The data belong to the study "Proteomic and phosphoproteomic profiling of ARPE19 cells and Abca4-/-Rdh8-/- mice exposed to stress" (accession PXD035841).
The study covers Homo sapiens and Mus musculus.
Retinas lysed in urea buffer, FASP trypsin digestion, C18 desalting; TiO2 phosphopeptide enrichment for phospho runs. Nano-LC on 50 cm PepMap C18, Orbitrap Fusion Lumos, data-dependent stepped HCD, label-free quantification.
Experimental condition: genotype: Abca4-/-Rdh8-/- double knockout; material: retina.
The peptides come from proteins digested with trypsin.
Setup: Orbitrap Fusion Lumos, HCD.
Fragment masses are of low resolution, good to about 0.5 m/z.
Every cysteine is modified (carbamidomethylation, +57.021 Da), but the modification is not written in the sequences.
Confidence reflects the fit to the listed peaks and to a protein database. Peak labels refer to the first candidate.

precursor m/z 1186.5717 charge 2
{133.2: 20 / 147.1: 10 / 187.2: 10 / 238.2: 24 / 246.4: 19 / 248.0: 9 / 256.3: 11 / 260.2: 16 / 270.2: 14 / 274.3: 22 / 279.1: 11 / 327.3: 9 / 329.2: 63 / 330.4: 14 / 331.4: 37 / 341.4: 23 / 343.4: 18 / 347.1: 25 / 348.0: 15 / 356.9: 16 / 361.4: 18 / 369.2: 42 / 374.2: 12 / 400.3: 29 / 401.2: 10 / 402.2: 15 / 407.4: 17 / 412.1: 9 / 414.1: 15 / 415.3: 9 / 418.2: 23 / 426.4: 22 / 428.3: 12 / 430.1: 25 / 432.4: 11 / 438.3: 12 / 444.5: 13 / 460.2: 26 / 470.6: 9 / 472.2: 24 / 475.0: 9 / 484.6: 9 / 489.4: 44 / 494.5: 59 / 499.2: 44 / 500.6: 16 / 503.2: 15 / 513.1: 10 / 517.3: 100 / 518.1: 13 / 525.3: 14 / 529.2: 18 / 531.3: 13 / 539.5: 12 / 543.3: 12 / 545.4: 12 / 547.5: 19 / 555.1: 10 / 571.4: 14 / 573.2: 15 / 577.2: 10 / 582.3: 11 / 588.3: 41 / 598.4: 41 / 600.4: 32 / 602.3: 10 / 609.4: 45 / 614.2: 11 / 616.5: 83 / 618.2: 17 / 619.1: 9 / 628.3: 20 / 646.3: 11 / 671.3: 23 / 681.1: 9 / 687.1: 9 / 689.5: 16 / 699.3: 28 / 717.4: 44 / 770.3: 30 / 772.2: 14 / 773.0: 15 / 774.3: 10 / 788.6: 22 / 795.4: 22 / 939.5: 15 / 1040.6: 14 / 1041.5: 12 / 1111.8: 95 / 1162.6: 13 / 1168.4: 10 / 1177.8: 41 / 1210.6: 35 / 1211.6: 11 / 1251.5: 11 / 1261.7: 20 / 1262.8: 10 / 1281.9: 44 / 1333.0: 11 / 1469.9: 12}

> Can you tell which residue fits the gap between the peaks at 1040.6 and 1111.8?
A difference of 71.2 is observed; it matches alanine (A), residue mass 71.0.

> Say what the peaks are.
147.1 y1+ +K, 260.2 y2+ +L, 407.4 y3+ +F, 494.5 y4+ +S, 609.4 y5+ +D, 795.4 y6+ +W, 939.5 y8+ +GS, 1040.6 y9+ +T, 1111.8 y10+ +A, 1210.6 y11+ +V, 1281.9 y12+ +A, 1469.9 y14+ +GM, 187.2 b2+ +VS, 347.1 b3+ +C, 460.2 b4+ +L, 517.3 b5+ +G, 616.5 b6+ +V, 717.4 b7+ +T, 788.6 b8+ +A, 1162.6 b12+, 1261.7 b13+ +V, 329.2 b3-H2O+, 499.2 b5-H2O+, 598.4 b6-H2O+, 699.3 b7-H2O+, 432.4 a4+, 689.5 a7+, 1177.8 prec-H2O++, 518.1 b5+ 13C, 1211.6 y11+ 13C, 1262.8 b13+ 13C

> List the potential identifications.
{"VSCLGVTADGMAVATGSWDSFLK": "confident, 99%"}

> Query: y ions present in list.
y1, y2, y3, y4, y5, y6, y8, y9, y10, y11, y12 and y14.

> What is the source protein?
Guanine nucleotide-binding protein G(I)/G(S)/G(T) subunit beta-3 (GNB3, P16520, Homo sapiens), residues 315 to 337; it is shared, with other genes numbering 1.

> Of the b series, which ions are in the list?
b2, b3, b4, b5, b6, b7, b8, b12 and b13.

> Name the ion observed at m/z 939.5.
Identity of m/z 939.5: y8+ - the last 8 residues (GSWDSFLK), charge 1+.